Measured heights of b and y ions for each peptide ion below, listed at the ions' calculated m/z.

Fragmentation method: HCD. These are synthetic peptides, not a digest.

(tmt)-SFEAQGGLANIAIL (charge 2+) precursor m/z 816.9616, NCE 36
132.102	20	y1
245.186	70	y2
317.202	20	b1
464.271	40	b2
593.313	200	b3
664.350	200	b4
792.409	330	b5
849.430	160	b6
906.452	999	b7
1019.536	310	b8
1090.573	240	b9
1204.616	360	b10
1317.700	40	b11
1388.737	30	b12

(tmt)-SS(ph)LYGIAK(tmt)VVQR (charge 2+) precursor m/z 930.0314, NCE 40
175.119	999	y1
303.178	230	y2
317.202	939	b1
402.246	310	y3
484.201	120	b2
501.314	220	y4
550.361	90	y8++
631.893	120	y9++
688.435	110	y10++
858.572	150	y5
929.609	629	y6
1042.693	130	y7
1099.715	490	y8
1262.778	370	y9
1375.862	250	y10

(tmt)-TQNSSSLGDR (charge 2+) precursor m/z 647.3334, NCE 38
175.119	999	y1
331.218	230	b1
347.167	60	y3
459.276	130	b2
460.251	50	y4
573.319	90	b3
634.315	50	y6
660.351	150	b4
721.348	100	y7
747.383	70	b5
834.415	280	b6
835.390	180	y8
947.500	160	b7
963.449	170	y9
1004.521	50	b8
1119.548	350	b9

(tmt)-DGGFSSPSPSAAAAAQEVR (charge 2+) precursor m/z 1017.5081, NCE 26
175.119	350	y1
274.187	589	y2
345.197	759	b1
402.219	100	b2
459.240	120	b3
531.289	120	y4
602.326	170	y5
606.308	350	b4
673.363	100	y6
693.341	380	b5
780.373	999	b6
815.437	210	y8
964.457	390	b8
1070.559	360	y11
1254.644	669	y13
1290.616	130	b12
1341.676	190	y14
1428.708	130	y15
1432.691	100	b14
1689.819	160	y18

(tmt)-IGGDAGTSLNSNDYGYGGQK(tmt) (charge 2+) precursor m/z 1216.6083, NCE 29
343.254	280	b1
376.276	320	y1
400.276	90	b2
457.297	60	b3
504.334	90	y2
561.356	150	y3
572.324	799	b4
618.377	340	y4
643.361	170	b5
700.383	80	b6
781.441	120	y5
801.430	150	b7
838.462	310	y6
888.462	80	b8
1001.525	999	y7
1045.485	30	y19++
1115.589	160	b10
1116.552	180	y8
1230.595	60	y9
1316.664	120	b12
1317.627	240	y10
1431.670	749	y11
1544.754	70	y12
1594.755	90	b14
1631.786	120	y13
1651.776	60	b15
1732.834	40	y14
1789.855	80	y15
1814.839	80	b16
1860.893	290	y16
1871.861	30	b17

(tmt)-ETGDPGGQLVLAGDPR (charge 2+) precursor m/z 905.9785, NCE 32
175.119	50	y1
272.172	999	y2
359.213	40	b1
460.260	20	b2
517.282	10	b3
632.309	420	b4
786.383	10	b6
843.405	10	b7
971.463	40	b8
1084.547	30	b9
1179.648	140	y12
1183.616	50	b10
1296.700	30	b11
1367.737	20	b12
1539.785	220	b14

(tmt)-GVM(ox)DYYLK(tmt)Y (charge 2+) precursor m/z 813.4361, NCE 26
287.192	100	b1
386.260	260	b2
533.295	80	b3
539.339	320	y2
648.322	689	b4
652.423	190	y3
722.899	889	b8++
811.386	140	b5
815.486	250	y4
974.449	160	b6
978.550	999	y5
1087.533	160	b7
1093.577	130	y6
1240.612	100	y7

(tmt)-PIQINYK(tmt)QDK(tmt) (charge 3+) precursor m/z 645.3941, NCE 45
327.223	78	b1
376.276	999	y1
440.307	433	b2
488.813	44	y4++
491.303	189	y2
568.366	688	b3
619.361	266	y3
627.366	122	y6++
681.450	200	b4
795.493	233	b5
958.556	122	b6
1139.682	44	y5
1253.725	67	y6
1366.809	44	y7

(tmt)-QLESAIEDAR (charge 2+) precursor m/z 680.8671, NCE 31
175.119	90	y1
246.156	999	y2
358.229	130	b1
361.183	70	y3
471.313	60	b2
600.355	110	b3
687.387	50	b4
758.425	140	b5
761.379	70	y7
871.509	110	b6
890.421	70	y8
1000.551	80	b7
1003.505	110	y9
1115.578	749	b8
1186.615	40	b9